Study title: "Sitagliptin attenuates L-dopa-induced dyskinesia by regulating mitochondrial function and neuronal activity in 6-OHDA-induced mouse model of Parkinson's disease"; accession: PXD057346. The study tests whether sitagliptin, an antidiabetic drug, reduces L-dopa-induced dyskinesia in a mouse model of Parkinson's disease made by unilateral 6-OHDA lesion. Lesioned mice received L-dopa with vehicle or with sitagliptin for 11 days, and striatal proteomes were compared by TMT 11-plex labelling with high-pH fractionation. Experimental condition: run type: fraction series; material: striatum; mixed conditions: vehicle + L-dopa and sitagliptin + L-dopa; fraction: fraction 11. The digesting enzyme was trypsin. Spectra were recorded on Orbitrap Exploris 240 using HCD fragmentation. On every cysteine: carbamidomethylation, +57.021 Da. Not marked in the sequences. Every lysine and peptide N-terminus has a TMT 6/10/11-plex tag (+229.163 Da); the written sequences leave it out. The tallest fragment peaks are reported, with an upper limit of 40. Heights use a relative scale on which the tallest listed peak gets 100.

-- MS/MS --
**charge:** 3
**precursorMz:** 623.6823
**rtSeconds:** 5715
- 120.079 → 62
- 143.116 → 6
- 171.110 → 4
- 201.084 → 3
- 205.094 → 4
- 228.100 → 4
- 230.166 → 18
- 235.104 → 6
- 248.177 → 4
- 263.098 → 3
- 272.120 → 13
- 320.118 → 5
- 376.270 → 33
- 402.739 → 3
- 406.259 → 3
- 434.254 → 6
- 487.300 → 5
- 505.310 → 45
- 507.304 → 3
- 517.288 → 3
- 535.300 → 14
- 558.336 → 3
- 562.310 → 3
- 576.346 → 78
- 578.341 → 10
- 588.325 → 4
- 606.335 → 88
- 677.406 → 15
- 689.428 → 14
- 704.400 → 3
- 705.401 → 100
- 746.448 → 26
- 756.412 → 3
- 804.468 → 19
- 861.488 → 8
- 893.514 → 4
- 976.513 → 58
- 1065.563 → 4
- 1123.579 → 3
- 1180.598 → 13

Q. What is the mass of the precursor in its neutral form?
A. Take the m/z, subtract 1.00728, multiply what remains by 3, and you get 1868.025 Da.

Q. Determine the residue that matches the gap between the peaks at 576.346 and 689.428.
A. The gap is 113.082, which matches leucine or isoleucine (L/I), residue mass 113.084.

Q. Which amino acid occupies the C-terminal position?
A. Lysine, K.

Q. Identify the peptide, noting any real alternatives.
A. {"GFTAVVGDFGLAEK": 0.99}

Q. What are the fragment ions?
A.
- imm(F), 120.079
- AV-CO internal, 143.116
- AV internal, 171.110
- AE internal, 201.084
- FG internal, 205.094
- intact tag, 230.166
- DF-CO internal, 235.104
- DF internal, 263.098
- VGD internal, 272.120
- GDF internal, 320.118
- y1, 376.270
- a2, 406.259
- b2, 434.254
- y2-H2O, 487.300
- y2, 505.310
- a3, 507.304
- b3-H2O, 517.288
- b3, 535.300
- y3-H2O, 558.336
- y3, 576.346
- a4, 578.341
- b4-H2O, 588.325
- b4, 606.335
- a5, 677.406
- y4, 689.428
- b5, 705.401
- y5, 746.448
- b6, 804.468
- b7, 861.488
- y6, 893.514
- b8, 976.513
- y8, 1065.563
- b9, 1123.579
- b10, 1180.598

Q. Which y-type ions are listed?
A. y1, y2, y3, y4, y5, y6 and y8.

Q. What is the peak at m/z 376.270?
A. The identity of the m/z 376.270 peak is y1: the last residue (K), charge 1+.

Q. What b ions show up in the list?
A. b2, b3, b4, b5, b6, b7, b8, b9 and b10.

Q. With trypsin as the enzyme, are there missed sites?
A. No site was missed.